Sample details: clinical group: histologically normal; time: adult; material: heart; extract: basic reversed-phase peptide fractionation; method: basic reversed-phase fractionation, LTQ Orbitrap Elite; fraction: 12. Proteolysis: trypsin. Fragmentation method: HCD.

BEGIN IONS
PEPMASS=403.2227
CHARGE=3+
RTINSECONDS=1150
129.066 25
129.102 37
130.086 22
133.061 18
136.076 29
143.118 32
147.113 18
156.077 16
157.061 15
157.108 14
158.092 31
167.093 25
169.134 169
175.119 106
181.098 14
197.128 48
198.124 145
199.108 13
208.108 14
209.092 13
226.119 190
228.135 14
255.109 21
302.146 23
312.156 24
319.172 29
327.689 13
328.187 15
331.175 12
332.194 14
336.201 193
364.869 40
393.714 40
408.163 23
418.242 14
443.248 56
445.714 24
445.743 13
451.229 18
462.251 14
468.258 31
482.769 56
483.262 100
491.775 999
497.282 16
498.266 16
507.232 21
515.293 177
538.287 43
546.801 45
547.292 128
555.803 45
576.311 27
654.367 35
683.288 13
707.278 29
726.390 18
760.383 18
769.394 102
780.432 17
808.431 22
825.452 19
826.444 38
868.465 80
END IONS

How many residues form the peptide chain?
Length: 11 residues.

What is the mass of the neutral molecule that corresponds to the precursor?
It is 1206.646 Da, since (m/z − 1.00728) × 3 gives that value.

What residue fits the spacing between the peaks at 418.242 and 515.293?
The spacing of 97.051 matches proline (P), whose residue mass is 97.053.

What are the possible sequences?
PQPVDRPVGSR (confidence 99%)

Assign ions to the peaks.
y1-H2O = 157.108, y1-NH3 = 158.092, internal PV-CO = 169.134, y1 = 175.119, internal PV = 197.128, a2 = 198.124, b2-H2O = 208.108, b2-NH3 = 209.092, b2 = 226.119, y3-NH3 = 302.146, internal PVD = 312.156, y3 = 319.172, y6-NH3^2 = 327.689, y9^3 = 328.187, y6^2 = 336.201, y7^2 = 393.714, y4 = 418.242, y8^2 = 443.248, internal PVDR = 468.258, y9-H2O^2 = 482.769, y9-NH3^2 = 483.262, y9^2 = 491.775, y5-H2O = 497.282, y5-NH3 = 498.266, y5 = 515.293, y10-H2O^2 = 546.801, y10-NH3^2 = 547.292, y10^2 = 555.803, y6-NH3 = 654.367, y7-NH3 = 769.394, y8-NH3 = 868.465